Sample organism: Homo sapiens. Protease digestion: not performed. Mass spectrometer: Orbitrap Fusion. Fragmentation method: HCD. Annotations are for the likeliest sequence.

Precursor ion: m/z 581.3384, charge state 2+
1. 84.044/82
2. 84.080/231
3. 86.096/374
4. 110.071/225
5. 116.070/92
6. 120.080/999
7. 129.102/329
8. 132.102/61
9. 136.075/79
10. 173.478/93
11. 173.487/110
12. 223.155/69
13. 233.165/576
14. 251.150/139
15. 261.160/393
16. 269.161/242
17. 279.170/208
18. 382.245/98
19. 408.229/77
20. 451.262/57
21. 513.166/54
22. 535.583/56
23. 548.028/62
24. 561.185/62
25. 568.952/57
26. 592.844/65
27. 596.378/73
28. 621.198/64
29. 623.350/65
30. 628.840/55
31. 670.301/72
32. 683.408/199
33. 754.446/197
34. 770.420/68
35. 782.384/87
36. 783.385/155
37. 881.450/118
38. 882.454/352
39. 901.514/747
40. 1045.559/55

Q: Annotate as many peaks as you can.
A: 86.096 immonium L/I, 110.071 immonium H, 120.080 immonium F, 132.102 y1+, 233.165 a2+, 251.150 y2-H2O+, 261.160 b2+, 269.161 y2+, 382.245 y3+, 408.229 b3+, 451.262 y8++, 596.378 y5+, 683.408 y6+, 754.446 y7+, 901.514 y8+

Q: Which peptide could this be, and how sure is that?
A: FLFASTILHL
Match probability: 99%
Lower-ranked matches: nothing close

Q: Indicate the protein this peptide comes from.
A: Dolichyl-diphosphooligosaccharide--protein glycosyltransferase subunit DAD1 (DAD1, P61803), residues 97 to 106.